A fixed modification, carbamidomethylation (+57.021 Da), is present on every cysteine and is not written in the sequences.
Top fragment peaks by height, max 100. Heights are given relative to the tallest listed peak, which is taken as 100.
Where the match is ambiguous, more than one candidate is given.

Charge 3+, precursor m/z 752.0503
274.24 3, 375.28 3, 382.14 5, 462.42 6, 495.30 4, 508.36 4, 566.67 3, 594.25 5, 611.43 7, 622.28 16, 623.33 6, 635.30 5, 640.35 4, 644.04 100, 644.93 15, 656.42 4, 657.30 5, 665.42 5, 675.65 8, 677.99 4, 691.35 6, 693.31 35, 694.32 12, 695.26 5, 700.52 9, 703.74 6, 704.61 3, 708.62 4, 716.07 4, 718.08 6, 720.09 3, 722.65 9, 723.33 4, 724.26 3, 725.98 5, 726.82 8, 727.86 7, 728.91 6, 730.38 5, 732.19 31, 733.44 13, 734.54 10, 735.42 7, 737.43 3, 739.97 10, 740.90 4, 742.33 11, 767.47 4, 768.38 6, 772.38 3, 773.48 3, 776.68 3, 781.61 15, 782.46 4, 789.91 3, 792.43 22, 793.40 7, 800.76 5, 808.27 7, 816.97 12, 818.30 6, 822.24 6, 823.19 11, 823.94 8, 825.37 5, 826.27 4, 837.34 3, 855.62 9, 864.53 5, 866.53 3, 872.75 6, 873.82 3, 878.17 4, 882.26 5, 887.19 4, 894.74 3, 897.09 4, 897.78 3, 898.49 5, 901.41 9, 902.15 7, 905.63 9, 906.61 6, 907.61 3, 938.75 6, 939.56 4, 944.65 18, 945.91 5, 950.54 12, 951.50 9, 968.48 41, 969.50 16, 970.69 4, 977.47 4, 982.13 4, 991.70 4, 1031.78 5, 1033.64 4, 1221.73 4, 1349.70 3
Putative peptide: LESYFQSIPGVQLVACSTVR
ID confidence: very strong, 99%
Alternative assignments: nothing close
Calculated mass: 2253.1464 Da | Share of listed intensity explained: 47% | Cleavages seen: 11 of 19 | Protein match: pyruvate dehydrogenase (acetyl-transferring) (CHLRE_03g194200v5, A0A2K3DYL5) | Protein positions: 172-191
Annotation:
m/z 644.04: y12++
m/z 968.48: b8
m/z 693.31: y6
m/z 732.19: b13++
m/z 792.43: y7
m/z 622.28: y5
m/z 969.50: b8 13C
m/z 781.61: b14++
m/z 694.32: y6 13C
m/z 950.54: b8-H2O
m/z 816.97: b15++
m/z 905.63: y8
m/z 700.52: y13++
m/z 793.40: y7 13C
m/z 623.33: y5 13C
m/z 906.61: y8 13C
m/z 768.38: b6
m/z 640.35: b5
m/z 1033.64: y9
m/z 1221.73: b11
m/z 274.24: y2
m/z 1349.70: b12
m/z 375.28: y3

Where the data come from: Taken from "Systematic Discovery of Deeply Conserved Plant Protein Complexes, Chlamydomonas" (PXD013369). Sample origin: Chlamydomonas reinhardtii. Protein cleavage by trypsin. Expect fragment mass errors of up to 0.5 m/z.